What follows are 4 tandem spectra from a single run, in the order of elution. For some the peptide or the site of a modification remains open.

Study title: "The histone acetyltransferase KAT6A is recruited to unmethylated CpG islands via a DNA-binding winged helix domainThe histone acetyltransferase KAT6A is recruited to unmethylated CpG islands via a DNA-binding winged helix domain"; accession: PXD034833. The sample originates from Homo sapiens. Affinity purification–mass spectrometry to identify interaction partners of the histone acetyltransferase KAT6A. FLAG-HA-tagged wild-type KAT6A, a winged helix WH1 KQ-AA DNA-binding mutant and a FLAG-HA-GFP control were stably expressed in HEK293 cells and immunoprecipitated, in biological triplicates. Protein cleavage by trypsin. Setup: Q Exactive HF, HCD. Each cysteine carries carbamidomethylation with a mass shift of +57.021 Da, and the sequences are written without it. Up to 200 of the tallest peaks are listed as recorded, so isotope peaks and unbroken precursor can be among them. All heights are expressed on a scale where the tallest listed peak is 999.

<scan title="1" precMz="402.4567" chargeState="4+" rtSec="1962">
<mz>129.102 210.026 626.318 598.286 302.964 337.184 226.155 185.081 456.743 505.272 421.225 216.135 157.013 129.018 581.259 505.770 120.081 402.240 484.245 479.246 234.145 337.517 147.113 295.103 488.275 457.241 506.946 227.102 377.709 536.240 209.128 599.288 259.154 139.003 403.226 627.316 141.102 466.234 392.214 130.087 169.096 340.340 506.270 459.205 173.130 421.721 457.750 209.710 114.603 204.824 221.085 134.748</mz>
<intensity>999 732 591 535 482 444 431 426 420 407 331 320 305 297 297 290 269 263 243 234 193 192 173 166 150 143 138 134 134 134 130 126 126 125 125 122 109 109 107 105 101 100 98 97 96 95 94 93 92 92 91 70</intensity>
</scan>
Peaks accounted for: 147.113 (y1 +K), 234.145 (y2 +S), 392.214 (y4 +SA), 479.246 (y5 +S), 626.318 (y6 +F), 377.709 (y7++ +K), 421.225 (y8++ +S), 456.743 (y9++ +A), 505.272 (y10++ +P), 337.184 (y10+++), 226.155 (b2 +KP), 484.245 (b4 +EE), 598.286 (b5 +N), 129.102 (y1-H2O), 130.087 (y1-NH3), 216.135 (y2-H2O), 209.128 (b2-NH3), 169.096 (b3-H2O++), 466.234 (b4-H2O), 581.259 (b5-NH3), 227.102 (internal-PE), 120.081 (Imm-F), 337.517 (y10+++ M+1), 457.241 (y9++ M+1), 505.770 (y10++ M+1), 506.270 (y10++ M+2), 599.288 (b5 M+1), 627.316 (y6 M+1)
Rank 1: KPEENPASKFSSASK
Chance of being right: 0.99
Calculated monoisotopic mass: 1605.7999 Da | Cleavages seen: 11 of 14 | Protein's organism: Homo sapiens | Order taken from the database: K1-P2, S12-A13

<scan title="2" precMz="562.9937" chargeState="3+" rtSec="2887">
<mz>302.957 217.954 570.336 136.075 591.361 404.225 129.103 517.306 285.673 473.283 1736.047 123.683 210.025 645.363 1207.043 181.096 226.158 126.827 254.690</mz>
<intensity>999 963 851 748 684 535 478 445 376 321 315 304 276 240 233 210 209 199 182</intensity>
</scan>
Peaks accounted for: 473.283 (y4), 570.336 (y5 +P), 285.673 (y5++), 591.361 (b5)
Rank 1: (-17.03)-QRPLLPKETAPAVQR
Chance of being right: 0.60

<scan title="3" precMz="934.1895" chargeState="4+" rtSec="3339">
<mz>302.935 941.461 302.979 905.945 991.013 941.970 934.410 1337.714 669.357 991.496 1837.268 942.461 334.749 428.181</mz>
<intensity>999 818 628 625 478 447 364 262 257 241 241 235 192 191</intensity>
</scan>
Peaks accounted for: 1337.714 (y12), 669.357 (y12++), 905.945 (y16++), 941.461 (y17++ +A), 991.013 (y18++ +V), 941.970 (y17++ M+1)
Rank 1: SEATQEQYTESEEQLVASEEQPSQDGKPDLPKR
Chance of being right: 0.60

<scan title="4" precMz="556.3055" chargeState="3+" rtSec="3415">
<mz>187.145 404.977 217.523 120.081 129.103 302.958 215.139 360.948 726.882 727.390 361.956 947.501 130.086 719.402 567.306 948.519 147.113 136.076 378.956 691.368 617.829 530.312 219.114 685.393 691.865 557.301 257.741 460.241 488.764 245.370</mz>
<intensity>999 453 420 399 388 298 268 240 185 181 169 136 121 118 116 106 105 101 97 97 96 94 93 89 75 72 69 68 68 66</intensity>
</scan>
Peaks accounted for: 147.113 (y1 +K), 719.402 (y7), 947.501 (y9 +DL), 567.306 (y11++ +SV), 617.829 (y12++ +T), 691.368 (y13++ +F), 726.882 (y14++ +A), 215.139 (b2 +TL), 948.519 (b9), 129.103 (y1-H2O), 130.086 (y1-NH3), 187.145 (a2), 120.081 (Imm-F), 691.865 (y13++ M+1)
Rank 1: TLAFTSVDLTNKATGK
Chance of being right: 0.90
Calculated monoisotopic mass: 1665.8938 Da | Cleavages seen: 7 of 15 | Protein's organism: Homo sapiens | Order taken from the database: T1-L2, S6-V7, D8-L9, T10-G15